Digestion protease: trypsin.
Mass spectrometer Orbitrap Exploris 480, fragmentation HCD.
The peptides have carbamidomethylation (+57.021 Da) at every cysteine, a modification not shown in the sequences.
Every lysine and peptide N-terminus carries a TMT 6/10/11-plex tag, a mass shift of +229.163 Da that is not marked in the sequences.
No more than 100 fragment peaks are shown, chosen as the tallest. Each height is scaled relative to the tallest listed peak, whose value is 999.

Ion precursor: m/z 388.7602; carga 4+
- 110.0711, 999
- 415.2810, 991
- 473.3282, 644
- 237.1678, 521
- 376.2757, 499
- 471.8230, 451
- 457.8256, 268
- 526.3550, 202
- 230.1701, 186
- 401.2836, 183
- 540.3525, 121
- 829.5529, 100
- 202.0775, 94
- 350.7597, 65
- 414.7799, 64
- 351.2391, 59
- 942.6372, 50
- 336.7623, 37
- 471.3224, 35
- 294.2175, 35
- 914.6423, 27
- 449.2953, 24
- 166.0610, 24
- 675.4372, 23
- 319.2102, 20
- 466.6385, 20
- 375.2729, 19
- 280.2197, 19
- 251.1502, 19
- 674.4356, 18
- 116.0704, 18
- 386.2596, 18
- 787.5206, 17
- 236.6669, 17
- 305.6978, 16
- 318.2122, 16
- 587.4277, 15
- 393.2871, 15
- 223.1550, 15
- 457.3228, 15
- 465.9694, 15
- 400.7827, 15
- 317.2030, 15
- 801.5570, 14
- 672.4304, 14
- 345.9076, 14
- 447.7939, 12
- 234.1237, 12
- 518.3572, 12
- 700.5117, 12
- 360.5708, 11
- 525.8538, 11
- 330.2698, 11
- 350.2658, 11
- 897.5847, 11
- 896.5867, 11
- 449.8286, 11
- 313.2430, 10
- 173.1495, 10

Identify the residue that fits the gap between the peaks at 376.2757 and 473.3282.
With a residue mass of 97.0528, proline (P) matches the gap of 97.0525.

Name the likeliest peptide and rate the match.
KLELHPK, probability 99%

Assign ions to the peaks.
mz,ion
110.0711,H immonium
223.1550,int. LH-CO
230.1701,whole tag
237.1678,y(2)++
251.1502,int. LH
294.2175,b(1)++
305.6978,y(3)++
350.7597,b(2)++
360.5708,b(5)+++
376.2757,y(1)
415.2810,b(3)++
471.8230,b(4)++
473.3282,y(2)
540.3525,b(5)++
587.4277,b(1)
700.5117,b(2)
801.5570,a(3)
829.5529,b(3)
914.6423,a(4)
942.6372,b(4)

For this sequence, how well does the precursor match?
m/z (calc) = 388.7602; error = 0.0 ppm.

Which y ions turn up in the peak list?
y1, y2 and y3.

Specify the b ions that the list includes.
b1, b2, b3, b4 and b5.

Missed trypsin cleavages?
Total missed: 1 (after K1).